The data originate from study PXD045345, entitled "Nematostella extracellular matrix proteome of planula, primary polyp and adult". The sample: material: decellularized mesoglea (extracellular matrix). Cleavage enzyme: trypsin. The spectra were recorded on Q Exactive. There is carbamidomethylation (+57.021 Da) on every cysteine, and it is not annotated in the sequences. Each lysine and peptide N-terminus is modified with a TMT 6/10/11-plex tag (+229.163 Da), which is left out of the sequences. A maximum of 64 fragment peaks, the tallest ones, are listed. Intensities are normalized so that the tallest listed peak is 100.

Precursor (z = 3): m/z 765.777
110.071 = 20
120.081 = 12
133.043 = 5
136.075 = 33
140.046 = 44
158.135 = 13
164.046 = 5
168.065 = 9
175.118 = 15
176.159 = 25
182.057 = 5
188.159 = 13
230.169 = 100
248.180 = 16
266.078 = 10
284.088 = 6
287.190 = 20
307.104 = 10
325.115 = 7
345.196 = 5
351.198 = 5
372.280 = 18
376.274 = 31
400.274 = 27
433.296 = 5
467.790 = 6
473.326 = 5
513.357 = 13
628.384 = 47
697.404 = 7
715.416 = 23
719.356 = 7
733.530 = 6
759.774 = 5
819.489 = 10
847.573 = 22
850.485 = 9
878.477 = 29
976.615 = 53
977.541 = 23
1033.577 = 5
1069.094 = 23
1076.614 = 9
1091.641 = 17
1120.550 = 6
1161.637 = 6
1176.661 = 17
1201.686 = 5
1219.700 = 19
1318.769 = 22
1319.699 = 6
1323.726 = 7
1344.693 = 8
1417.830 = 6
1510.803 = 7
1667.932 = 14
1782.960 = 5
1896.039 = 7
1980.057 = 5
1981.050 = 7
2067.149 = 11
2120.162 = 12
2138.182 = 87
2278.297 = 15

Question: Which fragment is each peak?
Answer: y1 (376.27), y2 (733.53), y3 (847.57), y4 (976.62), y5 (1091.64), y6 (1219.70), y7 (1318.77), y8 (1417.83), y10 (1667.93), y11 (1782.96), y12 (1896.04), b1 (287.19), b2 (400.27), b3 (513.36), b4 (628.38), b5 (715.42), b6 (878.48), b7 (977.54), b8 (1076.61), b10 (1319.70), y6-H2O (1201.69), b5-H2O (697.40), a2 (372.28), a6 (850.49), p-H2O+++ (759.77), immonium Y (136.08), cleaved tag (230.17)

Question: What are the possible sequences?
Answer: GIIDSYVVQDENKK
Conf.: almost certain, 99%

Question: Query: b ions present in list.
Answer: b1, b2, b3, b4, b5, b6, b7, b8 and b10.